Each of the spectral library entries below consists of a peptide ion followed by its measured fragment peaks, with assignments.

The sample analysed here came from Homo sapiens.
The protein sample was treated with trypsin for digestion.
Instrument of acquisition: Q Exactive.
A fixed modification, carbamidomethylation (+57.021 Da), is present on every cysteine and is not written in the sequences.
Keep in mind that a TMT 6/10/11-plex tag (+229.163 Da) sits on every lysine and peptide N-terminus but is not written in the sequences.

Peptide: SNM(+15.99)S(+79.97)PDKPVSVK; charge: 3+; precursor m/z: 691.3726
110.071 8
115.116 4
157.133 3
158.129 3
158.136 5
159.133 8
169.133 3
175.156 8
176.159 15
188.159 15
230.170 100 whole tag
248.180 13
273.212 7
289.206 9 a1
301.243 3
313.244 5
317.202 14 b1
330.270 4
376.275 30 y1
386.222 3
386.259 3
403.249 20 a2
415.796 3
431.244 14 b2
455.316 4
464.322 8
475.343 9 y2
486.287 3
497.291 5
514.282 7 b3-CH4SO
555.307 3
558.380 40 y6++
562.375 22 y3
570.342 4 internal PDK
576.823 4
583.303 26
585.827 4
601.312 7
637.380 9
637.715 14
643.385 9
643.718 17
647.299 7 b4-H3PO4
653.045 3
658.721 5
661.441 6 y4
664.420 16 y8++
665.050 4
711.920 4
756.475 3
758.496 30 y5
795.379 13
813.392 10
841.484 3
876.503 5
877.004 11
885.510 4
886.009 9
908.513 3
909.012 5
957.625 7
958.626 9
1169.710 4
1170.710 6
Conf.: secure, 99%